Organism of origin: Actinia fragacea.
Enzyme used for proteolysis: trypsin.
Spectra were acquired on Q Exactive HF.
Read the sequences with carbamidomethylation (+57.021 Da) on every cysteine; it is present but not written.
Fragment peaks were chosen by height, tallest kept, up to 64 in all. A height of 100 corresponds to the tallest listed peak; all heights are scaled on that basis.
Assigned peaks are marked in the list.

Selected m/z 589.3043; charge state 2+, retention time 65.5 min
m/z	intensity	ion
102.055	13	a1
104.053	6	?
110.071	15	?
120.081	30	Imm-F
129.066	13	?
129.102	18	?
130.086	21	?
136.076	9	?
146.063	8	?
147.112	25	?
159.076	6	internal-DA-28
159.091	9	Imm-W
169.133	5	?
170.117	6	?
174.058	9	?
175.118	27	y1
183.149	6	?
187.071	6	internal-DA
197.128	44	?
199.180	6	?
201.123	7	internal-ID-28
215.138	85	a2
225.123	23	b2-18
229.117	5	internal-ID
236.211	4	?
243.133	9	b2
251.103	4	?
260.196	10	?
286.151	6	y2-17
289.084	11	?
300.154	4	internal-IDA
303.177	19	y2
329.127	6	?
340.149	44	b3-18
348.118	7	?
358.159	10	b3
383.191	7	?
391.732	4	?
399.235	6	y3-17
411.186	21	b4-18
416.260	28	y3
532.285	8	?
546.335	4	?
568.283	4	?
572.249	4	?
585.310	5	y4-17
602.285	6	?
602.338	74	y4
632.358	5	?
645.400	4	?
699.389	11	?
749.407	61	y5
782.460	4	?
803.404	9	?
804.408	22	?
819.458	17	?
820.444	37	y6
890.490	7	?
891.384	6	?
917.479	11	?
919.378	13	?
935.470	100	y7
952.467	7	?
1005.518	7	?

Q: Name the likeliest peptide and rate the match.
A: EIDAFWLQR
Conf.: 99%